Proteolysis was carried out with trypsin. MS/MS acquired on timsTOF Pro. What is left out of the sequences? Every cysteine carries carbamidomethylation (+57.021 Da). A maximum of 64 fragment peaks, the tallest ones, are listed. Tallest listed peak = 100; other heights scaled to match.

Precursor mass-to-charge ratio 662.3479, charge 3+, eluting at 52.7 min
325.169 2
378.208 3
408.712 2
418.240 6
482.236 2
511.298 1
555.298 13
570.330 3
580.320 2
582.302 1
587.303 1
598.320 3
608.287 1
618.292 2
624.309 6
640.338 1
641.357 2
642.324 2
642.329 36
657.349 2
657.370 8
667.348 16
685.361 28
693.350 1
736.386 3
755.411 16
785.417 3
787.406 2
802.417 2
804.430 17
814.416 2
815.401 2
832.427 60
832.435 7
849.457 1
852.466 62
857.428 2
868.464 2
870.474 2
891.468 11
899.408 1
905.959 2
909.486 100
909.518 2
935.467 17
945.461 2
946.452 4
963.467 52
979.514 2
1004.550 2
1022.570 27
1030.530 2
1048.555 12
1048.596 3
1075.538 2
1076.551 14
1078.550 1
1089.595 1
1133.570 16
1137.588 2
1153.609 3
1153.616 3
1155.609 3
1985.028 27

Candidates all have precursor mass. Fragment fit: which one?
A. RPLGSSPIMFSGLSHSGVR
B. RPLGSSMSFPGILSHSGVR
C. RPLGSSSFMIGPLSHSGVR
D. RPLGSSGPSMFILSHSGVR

C, peptide RPLGSSSFMIGPLSHSGVR.

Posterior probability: 0.99
Peaks accounted for:
  378.208 y7 2+
  418.240 y4
  482.236 b9 2+
  511.298 b5
  555.298 y5
  580.320 b6-H2O
  642.329 y6
  667.348 b7-H2O
  685.361 b7
  755.411 y7
  804.430 a8
  814.416 b8-H2O
  815.401 b8-NH3
  832.427 b8
  852.466 y8
  857.428 y17-H2O 2+
  891.468 y9-H2O
  905.959 b18 2+
  909.486 y9
  935.467 a9
  945.461 b9-H2O
  963.467 b9
  1004.550 y10-H2O
  1022.570 y10
  1048.555 a10
  1076.551 b10
  1133.570 b11
  1153.616 y11
  1985.028 prec